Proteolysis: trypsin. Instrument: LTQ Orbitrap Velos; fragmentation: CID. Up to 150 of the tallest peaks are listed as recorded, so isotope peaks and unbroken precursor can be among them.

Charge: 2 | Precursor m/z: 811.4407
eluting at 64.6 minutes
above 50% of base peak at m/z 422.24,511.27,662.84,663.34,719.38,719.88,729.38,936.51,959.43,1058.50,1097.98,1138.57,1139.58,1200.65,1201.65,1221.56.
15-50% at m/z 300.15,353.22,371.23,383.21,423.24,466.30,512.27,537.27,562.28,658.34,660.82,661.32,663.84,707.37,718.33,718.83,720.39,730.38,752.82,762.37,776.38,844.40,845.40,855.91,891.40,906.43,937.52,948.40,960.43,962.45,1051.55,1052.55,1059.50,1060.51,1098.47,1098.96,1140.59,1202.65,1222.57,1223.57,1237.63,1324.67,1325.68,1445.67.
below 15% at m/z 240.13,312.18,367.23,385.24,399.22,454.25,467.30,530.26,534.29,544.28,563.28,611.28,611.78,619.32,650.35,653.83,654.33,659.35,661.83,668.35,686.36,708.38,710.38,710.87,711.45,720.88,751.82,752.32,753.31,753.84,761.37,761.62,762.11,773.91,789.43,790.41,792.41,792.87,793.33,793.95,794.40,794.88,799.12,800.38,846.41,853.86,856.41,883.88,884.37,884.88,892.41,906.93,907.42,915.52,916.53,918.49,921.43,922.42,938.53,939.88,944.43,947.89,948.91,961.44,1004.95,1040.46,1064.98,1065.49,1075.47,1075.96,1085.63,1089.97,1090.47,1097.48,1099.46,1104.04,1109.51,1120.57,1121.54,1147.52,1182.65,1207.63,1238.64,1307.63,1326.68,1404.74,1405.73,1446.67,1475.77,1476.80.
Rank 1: ALISVSDKTGIDGFAK, 0.99
Calculated mass: 1620.8723 Da | Mass error: -3.4 ppm | Matched intensity: 43% | Bond coverage: 12 of 15 | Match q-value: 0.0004 | Measured neutral mass: 1620.867 Da | Order not fixed by the main ion series: A1-L2, K8-T9, G13-F14
Ion assignments: y4 at 422.24, y5 at 537.27, y6 at 650.35, y7 at 707.37, y9 at 936.51, y10 at 1051.55, y11 at 1138.57, y12 at 1237.63, y12^2+ at 619.32, y13 at 1324.67, y13^2+ at 662.84, y14^2+ at 719.38, b4 at 385.24, b9 at 915.52, b11 at 1085.63, b12 at 1200.65, b14 at 1404.74, b15 at 1475.77, y8-18 at 790.41, y11-18 at 1120.57, y11-17 at 1121.54, y13-17 at 1307.63, y13-18^2+ at 653.83, y14-18^2+ at 710.38, b4-18 at 367.23, b5-18 at 466.30, b7-18 at 668.35, b8-17^2+ at 399.22, b12-18 at 1182.65, b15-18^2+ at 729.38, y4 isotope at 423.24, b5-18 isotope at 467.30, y13-18^2+ isotope at 654.33, y13^2+ isotope at 663.34, y13^2+ 2nd isotope at 663.84, y7 isotope at 708.38, y14-18^2+ isotope at 710.87, y14^2+ isotope at 719.88, y14^2+ 2nd isotope at 720.39, b9 isotope at 916.53, y9 isotope at 937.52, y9 2nd isotope at 938.53, y10 isotope at 1052.55, y11 isotope at 1139.58, b12 isotope at 1201.65, b12 2nd isotope at 1202.65, y12 isotope at 1238.64, y13 isotope at 1325.68, y13 2nd isotope at 1326.68